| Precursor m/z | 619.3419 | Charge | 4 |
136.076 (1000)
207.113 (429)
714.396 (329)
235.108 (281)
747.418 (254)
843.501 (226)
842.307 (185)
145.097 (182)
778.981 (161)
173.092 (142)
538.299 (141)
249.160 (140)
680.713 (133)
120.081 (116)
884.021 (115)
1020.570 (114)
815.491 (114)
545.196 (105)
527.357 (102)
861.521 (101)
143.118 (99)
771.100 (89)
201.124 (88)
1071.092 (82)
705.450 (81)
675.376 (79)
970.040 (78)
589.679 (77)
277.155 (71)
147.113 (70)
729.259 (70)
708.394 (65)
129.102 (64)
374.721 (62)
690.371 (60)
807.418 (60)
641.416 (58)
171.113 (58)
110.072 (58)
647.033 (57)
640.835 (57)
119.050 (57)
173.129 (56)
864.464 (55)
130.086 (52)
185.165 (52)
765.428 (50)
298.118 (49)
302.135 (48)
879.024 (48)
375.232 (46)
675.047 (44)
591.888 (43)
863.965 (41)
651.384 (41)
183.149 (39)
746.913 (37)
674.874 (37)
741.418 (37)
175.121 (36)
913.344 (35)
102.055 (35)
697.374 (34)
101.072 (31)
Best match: YAVTTGDHGIIRTLDLPIYVTR, 99%
PTMs: none | Calculated monoisotopic mass: 2473.3329 Da | Precursor error: +2.3 ppm | Bond coverage: 13 of 21 | Source protein: Coatomer subunit alpha (COPA, P53621) | Protein positions: 551-572 | Neutral mass: 2473.338 Da | Order not fixed by the main ion series: G6-D7, G9-D15, V20-T21
Annotation:
136.076 (1000) Imm-Y
207.113 (429) a2
714.396 (329) y19^3
235.108 (281) b2
747.418 (254) y20^3
843.501 (226) y7-18
842.307 (185) ?
145.097 (182) ?
778.981 (161) ?
173.092 (142) ?
538.299 (141) y4
249.160 (140) int IY-28
680.713 (133) y18^3
120.081 (116) ?
884.021 (115) y15^2
1020.570 (114) y18^2
815.491 (114) y14^2
545.196 (105) ?
527.357 (102) ?
861.521 (101) y7
143.118 (99) int AV-28
771.100 (89) y21^3
201.124 (88) int VT
1071.092 (82) y19^2
705.450 (81) ?
675.376 (79) ?
970.040 (78) y17^2
589.679 (77) y15^3
277.155 (71) int IY
147.113 (70) ?
729.259 (70) ?
708.394 (65) ?
129.102 (64) ?
374.721 (62) y6^2
690.371 (60) ?
807.418 (60) b15^2
641.416 (58) ?
171.113 (58) int AV
110.072 (58) Imm-H
647.033 (57) y17^3
640.835 (57) ?
119.050 (57) ?
173.129 (56) int VT-28
864.464 (55) b16^2 isotope
130.086 (52) ?
185.165 (52) ?
765.428 (50) ?
298.118 (49) ?
302.135 (48) ?
879.024 (48) ?
375.232 (46) y3
675.047 (44) ?
591.888 (43) ?
863.965 (41) b16^2
651.384 (41) y5
183.149 (39) ?
746.913 (37) ?
674.874 (37) ?
741.418 (37) ?
175.121 (36) y1
913.344 (35) ?
102.055 (35) ?
697.374 (34) ?
101.072 (31) ?

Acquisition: The specimen is from Homo sapiens. Sample details: method: Q Exactive, LC-MS/MS. The enzyme used for digestion was trypsin. The technique used to fragment the peptides was HCD.